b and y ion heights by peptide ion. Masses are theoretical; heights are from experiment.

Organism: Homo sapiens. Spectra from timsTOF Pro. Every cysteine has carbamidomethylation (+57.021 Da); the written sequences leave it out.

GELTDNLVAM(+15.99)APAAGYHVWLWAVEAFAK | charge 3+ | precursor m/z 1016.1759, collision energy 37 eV
368.205 55 y7++
401.203 43 b4
436.255 64 y4
516.230 36 b5
565.298 74 y5
660.361 67 y11++
743.357 95 b7
842.425 27 b8
913.463 71 b9
913.941 100 b18++
994.015 84 y18++
1067.533 74 y19++
1103.051 69 y20++
1131.535 81 b11
1319.715 63 y11

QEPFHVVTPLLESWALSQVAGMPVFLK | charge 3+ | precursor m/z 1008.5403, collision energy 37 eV
260.197 17 y2
407.265 36 y3
603.386 100 y5
695.872 39 b12++
734.427 44 y6
739.388 36 b13++
773.926 56 y14++
791.448 27 y7
832.428 31 b14++
837.425 14 b7
862.486 28 y8
867.946 24 b15++
924.488 64 b16++
938.473 52 b8
961.554 29 y9
968.004 39 b17++
1032.033 57 b18++
1081.568 41 b19++
1089.613 32 y10
1117.086 35 b20++
1145.597 46 b21++
1148.610 34 b10
1176.645 34 y11
1211.117 65 b22++
1289.729 27 y12
1360.766 40 y13
1439.254 30 b26++
1477.769 8 b13

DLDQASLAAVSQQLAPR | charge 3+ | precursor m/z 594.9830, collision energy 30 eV
272.172 70 y2
343.209 72 y3
344.145 80 b3
400.225 14 y7++
456.293 100 y4
543.241 64 b5
584.352 40 y5
712.410 60 y6
743.357 36 b7
799.442 14 y7
814.394 54 b8
885.431 38 b9
898.510 26 y8
969.548 84 y9

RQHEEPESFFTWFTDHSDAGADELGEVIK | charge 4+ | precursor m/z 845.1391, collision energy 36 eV
260.197 34 y2
340.659 44 b5++
389.186 31 b6++
422.226 100 b3
453.707 63 b7++
497.223 87 b8++
545.329 33 y5
551.268 38 b4
570.757 47 b9++
644.291 37 b10++
658.413 31 y6
680.311 59 b5
694.815 42 b11++
777.364 32 b6
778.365 12 y15++
787.456 28 y7
787.855 31 b12++
828.889 37 y16++
902.423 17 y17++
902.483 16 y8
906.406 24 b7
993.438 28 b8
995.463 28 y18++
1045.987 36 y19++
1119.521 38 y20++
1138.985 41 b18++
1140.507 26 b9

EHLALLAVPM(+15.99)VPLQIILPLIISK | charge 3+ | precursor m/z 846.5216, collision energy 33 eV
339.203 24 b6++
347.229 71 y3
380.193 48 b3
424.255 72 b8++
451.230 30 b4
472.782 79 b9++
546.299 100 b10++
564.314 43 b5
595.834 16 b11++
644.360 44 b12++
670.450 31 y6
674.452 11 y12++
677.398 26 b6
723.987 51 y13++
748.435 42 b7
764.931 51 b14++
783.534 14 y7
821.473 29 b15++
846.031 40 y15++
847.504 56 b8
878.016 47 b16++
895.565 37 y16++
896.618 40 y8
934.558 51 b17++
944.556 35 b9
1009.702 21 y9
1044.167 51 y19++
1091.592 30 b10
1096.168 50 b20++
1137.760 32 y10
1250.845 10 y11
1347.897 32 y12

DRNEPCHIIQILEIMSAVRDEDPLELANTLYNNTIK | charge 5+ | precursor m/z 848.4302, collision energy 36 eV
260.197 32 y2
433.243 45 y7++
455.185 100 b7++
511.727 20 b8++
589.330 26 y5
632.299 61 b10++
688.841 25 b11++
745.383 41 b12++
752.394 33 y6
772.304 58 b6
809.904 65 b13++
865.478 42 y7
866.446 38 b14++
909.363 39 b7
931.966 24 b15++
966.525 37 y8
1060.535 49 b18++
1080.568 29 y9
1109.571 66 y19++
1135.531 43 b9
1138.586 55 b19++
1151.605 18 y10
1318.134 51 b22++

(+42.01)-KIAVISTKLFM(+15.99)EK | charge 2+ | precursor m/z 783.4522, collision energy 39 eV
284.197 28 b2
355.234 100 b3
454.302 54 b4
567.386 44 b5
1112.602 22 y9
1211.670 13 y10
1282.708 21 y11

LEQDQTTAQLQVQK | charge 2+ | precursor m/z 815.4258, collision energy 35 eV
243.134 61 b2
275.171 81 y2
371.193 74 b3
374.240 73 y3
486.219 49 b4
502.298 100 y4
614.278 48 b5
615.382 29 y5
715.326 82 b6
743.441 75 y6
814.478 17 y7
816.373 78 b7
887.411 45 b8
915.526 58 y8
1015.469 27 b9
1016.573 72 y9
1144.632 63 y10
1259.659 36 y11

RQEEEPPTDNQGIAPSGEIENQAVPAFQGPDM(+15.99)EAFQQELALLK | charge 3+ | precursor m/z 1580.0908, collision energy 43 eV
672.295 71 b5
942.562 41 y8
967.448 69 b8
1075.035 89 y19++
1281.139 100 y23++
1295.604 69 b24++

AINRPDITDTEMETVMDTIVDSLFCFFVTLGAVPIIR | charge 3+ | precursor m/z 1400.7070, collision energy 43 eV
288.203 17 y2
498.340 88 y4
597.408 84 y5
668.445 89 y6
725.467 52 y7
794.370 84 b14++
838.551 81 y8
939.599 78 y9
1017.461 60 b18++
1185.735 100 y11

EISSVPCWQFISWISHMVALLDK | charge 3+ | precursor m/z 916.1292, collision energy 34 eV
243.134 60 b2
330.166 28 b3
375.224 33 y3
417.198 63 b4
488.308 9 y4
516.266 40 b5
559.345 35 y5
613.319 17 b6
658.413 22 y6
700.374 40 y12++
756.916 21 y13++
789.454 24 y7
894.479 26 y15++
926.513 22 y8
987.519 35 y16++
1013.545 15 y9
1067.534 23 y17++
1094.521 29 b18++
1116.061 100 y18++
1126.629 12 y10
1165.595 19 y19++
1209.111 17 y20++
1252.627 29 y21++
1399.740 14 y12